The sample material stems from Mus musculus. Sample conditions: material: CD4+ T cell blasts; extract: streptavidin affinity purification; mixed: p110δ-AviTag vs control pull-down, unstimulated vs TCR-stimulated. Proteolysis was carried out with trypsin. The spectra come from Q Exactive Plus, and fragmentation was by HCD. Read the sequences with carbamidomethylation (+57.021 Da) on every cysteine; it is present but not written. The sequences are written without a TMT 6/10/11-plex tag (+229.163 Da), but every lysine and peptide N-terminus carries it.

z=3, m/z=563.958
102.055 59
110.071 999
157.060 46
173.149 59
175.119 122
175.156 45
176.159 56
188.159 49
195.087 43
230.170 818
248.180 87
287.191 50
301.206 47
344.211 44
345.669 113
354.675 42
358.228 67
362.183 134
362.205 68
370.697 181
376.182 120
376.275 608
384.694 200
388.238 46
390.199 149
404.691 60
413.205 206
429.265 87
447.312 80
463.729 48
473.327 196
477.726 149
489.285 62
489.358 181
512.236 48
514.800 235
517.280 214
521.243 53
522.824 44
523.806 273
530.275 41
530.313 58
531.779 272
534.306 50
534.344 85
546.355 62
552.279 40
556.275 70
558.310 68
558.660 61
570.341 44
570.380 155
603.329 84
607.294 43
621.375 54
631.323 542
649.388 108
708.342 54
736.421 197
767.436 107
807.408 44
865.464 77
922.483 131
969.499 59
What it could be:
- GTENHGESCLK [0.99]
Modifications: only the fixed ones
Formula: C64[13C]8H118N18[15N]2O24S
Theoretical neutral mass: 1688.8558 Da
Cleavages seen: 10 of 10
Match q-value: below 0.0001
Organism: Mus musculus
Identified fragments:
110.071 → imm. H
230.170 → tag ion
376.275 → y1
631.323 → b4
517.280 → b3
413.205 → b6 2+
384.694 → b5 2+
736.421 → y4
489.358 → y2
477.726 → b7 2+
922.483 → y6
376.182 → b5-NH3 2+
649.388 → y3
603.329 → a4
865.464 → y5
489.285 → a3
404.691 → b6-NH3 2+
102.055 → imm. E
521.243 → b8 2+
287.191 → b1
512.236 → b8-H2O 2+
388.238 → b2
195.087 → int. HG
530.275 → y7 2+